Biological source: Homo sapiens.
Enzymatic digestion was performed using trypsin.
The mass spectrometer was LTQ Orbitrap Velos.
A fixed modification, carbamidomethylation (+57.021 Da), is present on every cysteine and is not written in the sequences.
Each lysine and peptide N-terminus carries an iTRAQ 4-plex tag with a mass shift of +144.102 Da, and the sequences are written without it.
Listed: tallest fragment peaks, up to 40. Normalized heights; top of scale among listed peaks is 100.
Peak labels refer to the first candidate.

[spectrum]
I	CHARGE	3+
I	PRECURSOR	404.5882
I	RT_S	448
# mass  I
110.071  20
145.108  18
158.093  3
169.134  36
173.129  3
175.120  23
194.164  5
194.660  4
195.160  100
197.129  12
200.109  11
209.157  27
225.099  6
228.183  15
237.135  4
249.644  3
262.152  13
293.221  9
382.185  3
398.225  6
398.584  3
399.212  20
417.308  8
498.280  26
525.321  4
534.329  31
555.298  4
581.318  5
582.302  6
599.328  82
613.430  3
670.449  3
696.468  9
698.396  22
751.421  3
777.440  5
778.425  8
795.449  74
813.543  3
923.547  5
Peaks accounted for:
110.071: H immonium
145.108: tag ion
158.093: y1-NH3
169.134: internal PV-CO
175.120: y1
197.129: internal PV
200.109: y3^2+
209.157: b1^2+
225.099: internal HS
237.135: internal VH
249.644: y4^2+
262.152: y2
382.185: y3-NH3
398.225: y7^2+
398.584: parent-H2O^3+
399.212: y3
417.308: b1
498.280: y4
581.318: y5-H2O
582.302: y5-NH3
599.328: y5
613.430: b3
696.468: b4-H2O
698.396: y6
777.440: y7-H2O
778.425: y7-NH3
795.449: y7
813.543: b5
Top candidate: KPVTVHSR, probability 99%
Modified residues: only the fixed ones | Calculated monoisotopic mass: 1210.7390 Da | Share of listed intensity explained: 71% | Cleavages seen: 7 of 7 | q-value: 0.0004 | Protein: Large ribosomal subunit protein eL19 (RPL19, P84098) | Position in protein: 53-60 | Organism: Homo sapiens | Observed mass: 1210.743 Da